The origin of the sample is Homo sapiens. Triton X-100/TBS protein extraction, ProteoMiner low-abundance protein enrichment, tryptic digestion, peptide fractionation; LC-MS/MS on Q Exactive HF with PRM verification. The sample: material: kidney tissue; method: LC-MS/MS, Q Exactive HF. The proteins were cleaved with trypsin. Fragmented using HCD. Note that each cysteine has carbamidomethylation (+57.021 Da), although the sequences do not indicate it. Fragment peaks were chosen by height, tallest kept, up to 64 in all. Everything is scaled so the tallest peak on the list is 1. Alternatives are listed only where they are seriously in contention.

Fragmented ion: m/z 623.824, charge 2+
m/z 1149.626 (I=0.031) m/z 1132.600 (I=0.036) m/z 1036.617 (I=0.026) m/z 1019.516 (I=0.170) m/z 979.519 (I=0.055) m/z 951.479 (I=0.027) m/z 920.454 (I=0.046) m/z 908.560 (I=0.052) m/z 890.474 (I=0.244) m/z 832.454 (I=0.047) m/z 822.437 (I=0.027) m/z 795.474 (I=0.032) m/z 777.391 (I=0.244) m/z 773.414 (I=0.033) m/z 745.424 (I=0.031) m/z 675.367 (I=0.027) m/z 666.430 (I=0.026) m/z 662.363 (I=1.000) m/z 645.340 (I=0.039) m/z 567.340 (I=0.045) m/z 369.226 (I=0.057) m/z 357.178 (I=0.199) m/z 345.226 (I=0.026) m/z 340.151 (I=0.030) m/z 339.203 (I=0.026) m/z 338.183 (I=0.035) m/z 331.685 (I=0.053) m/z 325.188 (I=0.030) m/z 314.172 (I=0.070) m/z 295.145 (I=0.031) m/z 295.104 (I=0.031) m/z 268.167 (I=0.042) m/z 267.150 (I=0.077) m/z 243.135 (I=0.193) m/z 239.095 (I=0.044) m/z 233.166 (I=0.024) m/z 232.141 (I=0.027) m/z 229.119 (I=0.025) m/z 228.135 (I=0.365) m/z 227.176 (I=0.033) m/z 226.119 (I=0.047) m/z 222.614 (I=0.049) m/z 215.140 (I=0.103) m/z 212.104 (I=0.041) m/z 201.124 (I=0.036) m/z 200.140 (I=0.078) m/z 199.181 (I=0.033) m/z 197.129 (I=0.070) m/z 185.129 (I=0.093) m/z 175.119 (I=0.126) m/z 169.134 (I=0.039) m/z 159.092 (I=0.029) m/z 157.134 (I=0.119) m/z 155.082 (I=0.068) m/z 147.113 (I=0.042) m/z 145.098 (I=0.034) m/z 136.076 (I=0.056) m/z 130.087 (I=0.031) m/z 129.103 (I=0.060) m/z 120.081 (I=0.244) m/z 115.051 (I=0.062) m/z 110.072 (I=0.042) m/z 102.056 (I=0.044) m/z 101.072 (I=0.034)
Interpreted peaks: immonium E at 102.06; b1 at 115.05; immonium Y at 136.08; y1 at 175.12; a2 at 200.14; int. LD-CO at 201.12; int. PN at 212.10; int. LE-CO at 215.14; b2 at 228.14; int. LD at 229.12; int. LE at 243.14; int. PNL at 325.19; y5²⁺ at 331.69; y2 at 338.18; b3 at 357.18; y5-NH3 at 645.34; y5 at 662.36; y6 at 777.39; y7 at 890.47; y8 at 1019.52; y9 at 1132.60
Sequences that fit: {"[+43.0058]-ALELDPNLYR": "confident, 99%"}
Formula: C55H87N15O18; Share of listed intensity explained: 61%